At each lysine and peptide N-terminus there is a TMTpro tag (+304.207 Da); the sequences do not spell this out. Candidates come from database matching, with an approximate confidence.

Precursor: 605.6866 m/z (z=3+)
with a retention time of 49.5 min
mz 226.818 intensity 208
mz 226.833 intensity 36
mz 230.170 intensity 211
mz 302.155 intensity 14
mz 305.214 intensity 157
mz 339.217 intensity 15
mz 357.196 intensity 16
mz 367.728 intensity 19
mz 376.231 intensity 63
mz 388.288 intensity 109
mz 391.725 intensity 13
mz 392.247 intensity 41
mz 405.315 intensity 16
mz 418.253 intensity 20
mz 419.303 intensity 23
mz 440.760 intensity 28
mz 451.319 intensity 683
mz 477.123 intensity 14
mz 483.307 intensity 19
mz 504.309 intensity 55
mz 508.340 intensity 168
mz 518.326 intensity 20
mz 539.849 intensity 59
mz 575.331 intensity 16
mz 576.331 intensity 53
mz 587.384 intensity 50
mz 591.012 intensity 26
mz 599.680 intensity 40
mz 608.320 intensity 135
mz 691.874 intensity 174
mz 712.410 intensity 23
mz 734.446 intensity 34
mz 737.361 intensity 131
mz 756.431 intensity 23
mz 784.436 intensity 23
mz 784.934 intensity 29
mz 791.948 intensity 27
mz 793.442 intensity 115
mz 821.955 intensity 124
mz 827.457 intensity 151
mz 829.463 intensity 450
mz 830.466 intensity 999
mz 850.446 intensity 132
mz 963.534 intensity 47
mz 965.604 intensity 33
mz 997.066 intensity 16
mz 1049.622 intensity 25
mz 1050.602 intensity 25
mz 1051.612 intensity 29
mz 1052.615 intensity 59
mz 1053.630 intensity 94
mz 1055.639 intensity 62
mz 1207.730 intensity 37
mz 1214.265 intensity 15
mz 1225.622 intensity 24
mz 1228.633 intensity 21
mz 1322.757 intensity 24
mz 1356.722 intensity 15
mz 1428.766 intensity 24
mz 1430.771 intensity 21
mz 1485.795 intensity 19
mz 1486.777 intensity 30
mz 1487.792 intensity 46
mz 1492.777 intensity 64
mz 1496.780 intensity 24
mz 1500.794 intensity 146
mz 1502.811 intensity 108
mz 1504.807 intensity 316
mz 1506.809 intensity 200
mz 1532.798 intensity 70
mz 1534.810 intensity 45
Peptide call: STDELITGSRK
Confidence: confident
PTMs: only the fixed ones
Formula: C65[13C]14H137N17[15N]4O26
Monoisotopic mass: 1814.0395 Da
Explained intensity: 26%
Bond coverage: 7 of 10
Protein: Lipoprotein (Bd3070, Q6MIS8)
Organism: Bdellovibrio bacteriovorus
Order not shown by the fragments: T7-R10
Assigned peaks:
y1 451.319
y6 965.604
y6 2+ 483.307
y7 2+ 539.849
y8 1207.730
y9 1322.757
y10 2+ 712.410
b1 392.247
b3 608.320
b4 737.361
b5 850.446
b6 963.534
y3-NH3 2+ 339.217
y4-NH3 734.446
y4-NH3 2+ 367.728
y5-NH3 2+ 418.253
precursor-H2O 3+ 599.680
intact tag 305.214

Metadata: The sample was digested using trypsin. The instrument was Orbitrap Fusion Lumos.